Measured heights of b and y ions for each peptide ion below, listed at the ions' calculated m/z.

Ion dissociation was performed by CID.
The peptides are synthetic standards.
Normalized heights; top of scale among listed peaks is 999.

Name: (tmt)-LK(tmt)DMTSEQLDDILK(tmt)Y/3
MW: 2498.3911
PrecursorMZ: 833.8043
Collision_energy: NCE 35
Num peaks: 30
343.254 14 b1
350.760 14 b2++
408.273 219 b3++
473.793 41 b4++
524.317 55 b5++
539.339 219 y2
567.833 41 b6++
618.855 55 y8++
632.355 137 b7++
652.423 356 y3
683.377 27 y9++
696.384 602 b8++
700.512 27 b2
752.926 328 b9++
765.507 205 y4
777.417 27 y11++
810.439 424 b10++
815.539 82 b3
867.953 999 b11++
880.534 192 y5
924.495 342 b12++
981.037 192 b13++
995.561 219 y6
1047.627 14 b5
1079.079 27 y14++
1108.645 110 y7
1236.704 27 y8
1263.702 41 b7
1391.760 14 b8
1684.866 27 y12

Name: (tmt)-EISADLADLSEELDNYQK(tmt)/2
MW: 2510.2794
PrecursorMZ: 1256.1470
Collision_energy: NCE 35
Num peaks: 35
359.213 40 b1
376.276 80 y1
472.297 160 b2
504.334 50 y2
559.329 200 b3
630.366 100 b4
667.398 120 y3
677.838 10 y9++
745.393 919 b5
781.441 709 y4
827.412 40 y12++
858.477 240 b6
883.954 20 y13++
896.468 160 y5
929.514 280 b7
941.468 30 y14++
1009.552 200 y6
1020.502 30 y16++
1044.541 999 b8
1138.594 150 y7
1157.625 280 b9
1244.657 10 b10
1267.637 120 y8
1354.669 300 y9
1373.700 120 b11
1467.753 629 y10
1502.742 160 b12
1582.780 220 y11
1615.826 60 b13
1653.817 130 y12
1730.853 350 b14
1766.901 220 y13
1844.896 40 b15
1881.928 80 y14
1952.965 30 y15

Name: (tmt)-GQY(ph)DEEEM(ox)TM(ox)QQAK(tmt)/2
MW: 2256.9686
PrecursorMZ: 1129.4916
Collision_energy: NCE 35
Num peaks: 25
376.276 220 y1
415.250 50 b2
447.313 180 y2
575.371 150 y3
658.280 80 b3
703.430 180 y4
773.307 999 b4
850.465 90 y5
902.349 260 b5
951.513 180 y6
986.399 30 y13++
1031.392 410 b6
1160.435 420 b7
1227.591 140 y8
1307.470 130 b8
1356.634 110 y9
1408.518 30 b9
1485.676 350 y10
1555.553 40 b10
1600.703 30 y11
1683.612 70 b11
1811.670 80 b12
1843.733 20 y12
1882.707 110 b13
1971.791 10 y13

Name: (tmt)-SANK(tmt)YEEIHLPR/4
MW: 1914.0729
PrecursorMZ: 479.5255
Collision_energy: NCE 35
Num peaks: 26
175.119 50 y1
255.485 10 y6+++
261.661 370 y4++
272.172 160 y2
318.203 260 y5++
382.724 50 y6++
385.256 370 y3
388.239 20 b2
430.274 330 b4++
447.246 40 y7++
471.940 20 y9+++
502.282 60 b3
510.949 240 b9+++
511.805 310 b5++
522.315 400 y4
528.777 10 y8++
533.633 10 y11+++
548.643 90 b10+++
576.327 330 b6++
580.994 20 b11+++
635.399 60 y5
640.848 999 b7++
697.390 380 b8++
764.441 50 y6
765.919 30 b9++
893.484 10 y7

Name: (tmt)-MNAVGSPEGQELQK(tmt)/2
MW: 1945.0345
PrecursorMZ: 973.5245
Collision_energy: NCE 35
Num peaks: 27
361.211 100 b1
376.276 170 y1
475.254 330 b2
504.334 160 y2
546.291 539 b3
579.322 20 y8++
617.418 390 y3
645.359 569 b4
702.381 350 b5
746.461 140 y4
789.413 609 b6
874.520 50 y5
886.465 30 b7
931.541 509 y6
1015.508 260 b8
1060.584 50 y7
1072.529 50 b9
1157.636 999 y8
1200.588 100 b10
1244.668 240 y9
1301.690 939 y10
1329.631 170 b11
1400.758 230 y11
1442.715 100 b12
1471.795 100 y12
1570.773 140 b13
1585.838 120 y13

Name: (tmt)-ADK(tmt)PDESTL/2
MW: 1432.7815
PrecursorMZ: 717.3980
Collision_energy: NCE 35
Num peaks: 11
301.207 30 b1
416.234 280 b2
493.290 999 b5++
557.811 210 b6++
601.327 90 b7++
651.851 110 b8++
661.304 170 y6
773.492 50 b3
985.572 10 b5
1018.562 230 y7
1133.589 20 y8

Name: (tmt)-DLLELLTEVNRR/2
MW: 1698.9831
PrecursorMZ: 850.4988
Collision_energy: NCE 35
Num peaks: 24
345.197 70 b1
445.263 20 y3
458.281 30 b2
500.799 20 y8++
544.331 60 y4
571.365 60 b3
621.862 20 y10++
673.374 10 y5
678.404 999 y11++
700.408 160 b4
763.443 180 b11++
774.422 30 y6
813.492 80 b5
887.506 20 y7
926.576 50 b6
1000.590 80 y8
1027.624 20 b7
1129.632 10 y9
1156.666 60 b8
1242.716 10 y10
1255.735 40 b9
1355.801 40 y11
1369.778 30 b10
1525.879 270 b11

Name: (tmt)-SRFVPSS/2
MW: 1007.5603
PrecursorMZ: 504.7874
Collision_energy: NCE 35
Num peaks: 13
193.082 63 y2
290.135 666 y3
317.202 63 b1
346.690 682 y6++
360.224 698 b4++
389.203 95 y4
408.750 444 b5++
452.266 999 b6++
473.303 380 b2
620.372 127 b3
692.373 111 y6
719.440 539 b4
903.525 48 b6

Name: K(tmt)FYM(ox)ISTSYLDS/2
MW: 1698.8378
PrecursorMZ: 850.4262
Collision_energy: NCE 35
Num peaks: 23
334.161 30 y3
497.224 60 y4
505.334 40 b2
508.278 20 b6++
558.802 10 b7++
584.256 80 y5
602.318 70 b8++
668.397 60 b3
683.849 150 b9++
685.304 110 y6
740.391 509 b10++
772.336 140 y7
797.905 999 b11++
815.432 100 b4
885.420 30 y8
928.516 200 b5
1015.548 90 b6
1032.455 30 y9
1116.596 120 b7
1195.519 30 y10
1203.628 130 b8
1342.587 40 y11
1366.691 70 b9

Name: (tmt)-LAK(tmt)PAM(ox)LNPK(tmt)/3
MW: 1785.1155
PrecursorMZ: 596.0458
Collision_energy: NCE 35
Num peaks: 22
343.254 180 b1
376.276 170 y1
386.278 699 b3++
414.291 100 b2
424.249 20 y5++
434.805 20 b4++
470.323 260 b5++
473.328 879 y2
508.294 70 y7++
543.841 539 b6++
587.371 390 y3
600.383 20 b7++
657.404 999 b8++
686.923 140 y8++
700.456 170 y4
705.931 40 b9++
722.442 190 y9++
771.549 110 b3
847.491 70 y5
918.528 20 y6
1015.581 130 y7
1313.802 20 b8

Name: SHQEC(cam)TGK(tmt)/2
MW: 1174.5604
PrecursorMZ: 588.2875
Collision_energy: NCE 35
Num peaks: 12
225.098 500 b2
353.157 416 b3
433.297 400 y2
476.242 67 y6++
482.199 283 b4
534.345 350 y3
544.771 566 y7++
642.230 200 b5
694.376 266 y4
800.299 83 b7
823.418 882 y5
951.477 999 y6